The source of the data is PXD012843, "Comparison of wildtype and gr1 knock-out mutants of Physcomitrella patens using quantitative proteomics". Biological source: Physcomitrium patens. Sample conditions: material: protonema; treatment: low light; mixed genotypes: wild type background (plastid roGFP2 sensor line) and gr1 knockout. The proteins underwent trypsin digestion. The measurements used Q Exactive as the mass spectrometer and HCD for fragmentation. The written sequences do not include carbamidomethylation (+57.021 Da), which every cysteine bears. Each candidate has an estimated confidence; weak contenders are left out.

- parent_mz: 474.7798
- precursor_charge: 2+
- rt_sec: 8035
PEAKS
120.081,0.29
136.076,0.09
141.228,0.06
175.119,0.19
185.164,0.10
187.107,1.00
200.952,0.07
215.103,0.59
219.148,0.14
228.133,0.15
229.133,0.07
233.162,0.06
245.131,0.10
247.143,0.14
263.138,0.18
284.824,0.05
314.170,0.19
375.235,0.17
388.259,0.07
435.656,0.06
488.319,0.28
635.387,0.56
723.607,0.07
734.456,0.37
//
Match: DVVFIVTR, almost certain, 99%
Elemental formula: C44H73N11O12 | Monoisotopic mass: 947.5440 Da | Matched intensity: 78% | Bond coverage: 5 of 7 | Protein match: 40S ribosomal protein S7 (LOC112276998, A9TXW9) | Organism: Physcomitrium patens | Measured neutral mass: 947.545 Da
Explained peaks: 187.107 a2, 215.103 b2, 635.387 y5, 734.456 y6, 120.081 immonium F, 488.319 y4, 314.170 b3, 175.119 y1, 375.235 y3, 219.148 internal-VF-CO, 247.143 internal-VF